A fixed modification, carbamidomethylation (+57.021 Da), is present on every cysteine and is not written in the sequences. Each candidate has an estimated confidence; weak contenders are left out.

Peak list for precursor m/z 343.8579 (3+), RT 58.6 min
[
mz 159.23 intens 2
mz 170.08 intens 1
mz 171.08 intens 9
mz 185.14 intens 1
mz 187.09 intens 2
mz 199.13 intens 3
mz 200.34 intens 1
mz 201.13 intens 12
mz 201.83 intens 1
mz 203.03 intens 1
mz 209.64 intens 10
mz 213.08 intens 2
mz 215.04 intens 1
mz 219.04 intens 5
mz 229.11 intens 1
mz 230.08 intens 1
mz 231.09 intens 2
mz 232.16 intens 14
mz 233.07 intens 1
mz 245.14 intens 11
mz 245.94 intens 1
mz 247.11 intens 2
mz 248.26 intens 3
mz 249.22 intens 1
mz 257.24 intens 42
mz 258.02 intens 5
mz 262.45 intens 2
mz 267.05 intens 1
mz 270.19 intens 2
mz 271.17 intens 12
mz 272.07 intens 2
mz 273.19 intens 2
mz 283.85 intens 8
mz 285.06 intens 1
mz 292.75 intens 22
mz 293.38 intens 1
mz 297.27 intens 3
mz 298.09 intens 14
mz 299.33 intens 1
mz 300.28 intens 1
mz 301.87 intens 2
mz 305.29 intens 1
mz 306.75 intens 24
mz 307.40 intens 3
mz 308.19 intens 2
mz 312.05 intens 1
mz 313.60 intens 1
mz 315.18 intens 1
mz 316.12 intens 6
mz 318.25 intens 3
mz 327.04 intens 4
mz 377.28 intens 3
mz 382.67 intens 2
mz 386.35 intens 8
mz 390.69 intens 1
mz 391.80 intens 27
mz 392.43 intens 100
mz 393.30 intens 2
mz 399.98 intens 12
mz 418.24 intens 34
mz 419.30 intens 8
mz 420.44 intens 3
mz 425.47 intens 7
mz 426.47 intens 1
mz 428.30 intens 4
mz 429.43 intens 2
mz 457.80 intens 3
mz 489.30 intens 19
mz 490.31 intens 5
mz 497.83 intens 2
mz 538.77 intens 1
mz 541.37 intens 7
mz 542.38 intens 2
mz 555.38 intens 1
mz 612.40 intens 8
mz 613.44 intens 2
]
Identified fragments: 232.16 is y2 | 418.24 is y3 | 209.64 is y3++ | 489.30 is y4 | 245.14 is y4++ | 301.87 is y5++ | 457.80 is y8++ | 541.37 is b5 | 271.17 is b5++ | 612.40 is b6 | 306.75 is b6++ | 399.98 is b7++ | 159.23 is imm(W) | 490.31 is y4 isotope | 542.38 is b5 isotope | 613.44 is b6 isotope
Candidate sequences:
- DGRVLAWGR (prob. 99%)
Modified residues: none; Formula: C45H72N16O12; Matched intensity: 32%; Backbone bonds with an ion: 5 of 8; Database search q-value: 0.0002; From protein: Protein pim1 (pim1, P28745); Location: 354-362; Species: Schizosaccharomyces pombe; Measured neutral mass: 1028.552 Da

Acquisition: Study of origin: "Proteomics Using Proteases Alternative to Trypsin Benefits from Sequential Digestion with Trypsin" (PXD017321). Sample organism: Schizosaccharomyces pombe OY26. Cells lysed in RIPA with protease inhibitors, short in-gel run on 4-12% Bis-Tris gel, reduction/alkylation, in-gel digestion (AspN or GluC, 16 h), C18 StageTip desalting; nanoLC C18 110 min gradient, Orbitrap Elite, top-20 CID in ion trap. Sample details: strain: oy26; material: whole cell lysate; extract: in-gel digest with AspN. Cleaved with Asp-N. Acquisition details: instrument LTQ Orbitrap Elite, fragmentation CID. Expect fragment mass errors of up to 0.5 m/z.